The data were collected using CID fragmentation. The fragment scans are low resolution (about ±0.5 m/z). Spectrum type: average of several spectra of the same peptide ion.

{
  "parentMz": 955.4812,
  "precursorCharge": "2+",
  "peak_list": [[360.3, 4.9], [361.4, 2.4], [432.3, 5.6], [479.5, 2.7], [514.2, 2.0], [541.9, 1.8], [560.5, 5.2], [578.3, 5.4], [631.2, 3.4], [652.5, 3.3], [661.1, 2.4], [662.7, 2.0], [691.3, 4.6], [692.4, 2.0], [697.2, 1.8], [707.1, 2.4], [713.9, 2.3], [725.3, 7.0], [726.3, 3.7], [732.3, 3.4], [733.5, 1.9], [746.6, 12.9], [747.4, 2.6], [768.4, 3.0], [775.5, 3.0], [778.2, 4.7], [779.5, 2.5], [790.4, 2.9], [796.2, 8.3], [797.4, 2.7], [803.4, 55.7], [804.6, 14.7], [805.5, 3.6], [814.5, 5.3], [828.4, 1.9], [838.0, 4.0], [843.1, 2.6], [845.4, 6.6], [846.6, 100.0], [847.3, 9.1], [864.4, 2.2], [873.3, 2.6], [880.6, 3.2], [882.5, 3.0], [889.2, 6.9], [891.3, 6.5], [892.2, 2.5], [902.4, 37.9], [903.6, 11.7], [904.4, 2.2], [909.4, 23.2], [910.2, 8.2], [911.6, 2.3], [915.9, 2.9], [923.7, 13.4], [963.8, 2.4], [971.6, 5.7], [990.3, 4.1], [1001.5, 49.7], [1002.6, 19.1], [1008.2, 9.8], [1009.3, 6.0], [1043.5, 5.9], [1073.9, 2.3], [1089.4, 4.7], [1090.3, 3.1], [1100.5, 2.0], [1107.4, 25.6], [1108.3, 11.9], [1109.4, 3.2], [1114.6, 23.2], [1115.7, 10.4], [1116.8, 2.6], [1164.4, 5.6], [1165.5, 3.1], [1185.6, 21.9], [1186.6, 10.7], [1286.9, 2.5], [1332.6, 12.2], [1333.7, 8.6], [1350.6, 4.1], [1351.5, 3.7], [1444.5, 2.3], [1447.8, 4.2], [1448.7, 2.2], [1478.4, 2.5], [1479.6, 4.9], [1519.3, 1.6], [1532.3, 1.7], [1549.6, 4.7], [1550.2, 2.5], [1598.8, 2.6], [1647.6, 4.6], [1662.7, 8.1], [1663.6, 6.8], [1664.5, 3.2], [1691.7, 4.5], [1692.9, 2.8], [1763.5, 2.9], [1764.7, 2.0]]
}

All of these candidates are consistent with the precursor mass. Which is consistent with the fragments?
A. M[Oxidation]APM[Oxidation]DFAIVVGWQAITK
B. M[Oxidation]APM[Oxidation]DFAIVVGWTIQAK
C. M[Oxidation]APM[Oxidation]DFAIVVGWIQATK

A = M[Oxidation]APM[Oxidation]DFAIVVGWQAITK. For the b and y ions, the match counts are 25 for A, 21 for B and 21 for C.

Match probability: 0.99
Matched peaks: {"y4": 432.3, "y7": 803.4, "y8": 902.4, "y9": 1001.5, "y10": 1114.6, "y11": 1185.6, "y12": 1332.6, "y13": 1447.8, "y15": 1691.7, "y15++": 846.6, "b6": 725.3, "b7": 796.2, "b8": 909.4, "b10": 1107.4, "b11": 1164.4, "b12": 1350.6, "b14": 1549.6, "b15": 1662.7, "b6-H2O": 707.1, "b7-H2O": 778.2, "b8-H2O": 891.3, "b9-H2O": 990.3, "b10-H2O": 1089.4, "a6": 697.2, "b6 13C": 726.3, "y7 13C": 804.6, "b8-H2O 13C": 892.2, "y8 13C": 903.6, "y9 13C": 1002.6, "b10-H2O 13C": 1090.3, "b10 13C": 1108.3, "y10 13C": 1115.7, "b11 13C": 1165.5, "y11 13C": 1186.6, "y12 13C": 1333.7, "b12 13C": 1351.5, "y13 13C": 1448.7, "b15 13C": 1663.6}